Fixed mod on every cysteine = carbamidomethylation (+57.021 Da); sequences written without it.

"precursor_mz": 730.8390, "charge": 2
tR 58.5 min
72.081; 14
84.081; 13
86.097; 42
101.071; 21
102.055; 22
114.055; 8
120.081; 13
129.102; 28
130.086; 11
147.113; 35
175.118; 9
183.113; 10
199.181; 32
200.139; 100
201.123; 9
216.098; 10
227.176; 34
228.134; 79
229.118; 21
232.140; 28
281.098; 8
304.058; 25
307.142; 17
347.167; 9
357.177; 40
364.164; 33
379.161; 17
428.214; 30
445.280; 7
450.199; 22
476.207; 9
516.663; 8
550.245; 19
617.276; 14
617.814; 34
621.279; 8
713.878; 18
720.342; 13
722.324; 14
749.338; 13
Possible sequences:
#1 NLEAFHQAWGCK (high)
Modified residues: only the fixed ones
Monoisotopic mass: 1459.6667 Da
Bond coverage: 9 of 11
Protein match: Endothelin-converting enzyme (CNAG_03935, J9VP38)
Location: 890-901
Taxon: Cryptococcus neoformans
Measured neutral mass: 1459.663 Da
Fragment ions: 147.113: y1 +K, 307.142: y2 +C, 364.164: y3 +G, 550.245: y4 +W, 621.279: y5 +A, 749.338: y6 +Q, 617.276: y10^2+, 228.134: b2 +NL, 357.177: b3 +E, 428.214: b4 +A, 129.102: y1-H2O, 130.086: y1-NH3, 200.139: a2, 722.324: p-NH3^2+, 84.081: imm. K-NH3, 86.097: imm. L/I, 101.071: imm. Q, 102.055: imm. E, 120.081: imm. F

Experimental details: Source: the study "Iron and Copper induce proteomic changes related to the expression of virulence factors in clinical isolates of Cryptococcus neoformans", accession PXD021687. Sample: Cryptococcus neoformans VNI. The sample was digested using trypsin. MS instrument: Q Exactive HF.